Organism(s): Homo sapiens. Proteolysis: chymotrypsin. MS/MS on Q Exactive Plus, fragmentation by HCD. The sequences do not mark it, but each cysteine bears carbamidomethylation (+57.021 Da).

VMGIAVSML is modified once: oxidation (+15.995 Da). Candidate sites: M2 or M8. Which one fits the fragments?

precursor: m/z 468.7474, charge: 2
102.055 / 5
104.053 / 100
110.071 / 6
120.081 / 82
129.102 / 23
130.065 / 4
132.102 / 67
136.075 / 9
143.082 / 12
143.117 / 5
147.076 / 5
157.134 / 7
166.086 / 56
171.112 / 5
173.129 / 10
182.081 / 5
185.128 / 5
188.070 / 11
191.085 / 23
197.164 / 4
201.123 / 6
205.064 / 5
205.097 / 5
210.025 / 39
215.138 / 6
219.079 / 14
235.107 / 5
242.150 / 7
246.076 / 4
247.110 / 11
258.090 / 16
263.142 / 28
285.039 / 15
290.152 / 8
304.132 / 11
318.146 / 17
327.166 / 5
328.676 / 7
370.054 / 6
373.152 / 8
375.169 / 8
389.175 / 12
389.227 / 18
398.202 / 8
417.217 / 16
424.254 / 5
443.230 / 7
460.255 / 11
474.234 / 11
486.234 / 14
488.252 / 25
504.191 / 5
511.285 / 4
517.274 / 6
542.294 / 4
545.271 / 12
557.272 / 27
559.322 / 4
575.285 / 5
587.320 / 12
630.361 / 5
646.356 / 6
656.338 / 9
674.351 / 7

The modification is placed on M2, which gives VM[Oxidation]GIAVSML. Supporting ion data: y2 at 263.142, b4 at 417.217 and b5 at 488.252. Fit: M2, not M8.

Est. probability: 99%
What each peak is:
imm(M)	104.05
y1	132.10
GIA internal	242.15
b2	247.11
y2	263.14
b3	304.13
M[Oxidation]GI internal	318.15
b4	417.22
b5-CH4SO	424.25
a5	460.26
b5	488.25
a6	559.32
b6	587.32
a7	646.36
b7-H2O	656.34
b7	674.35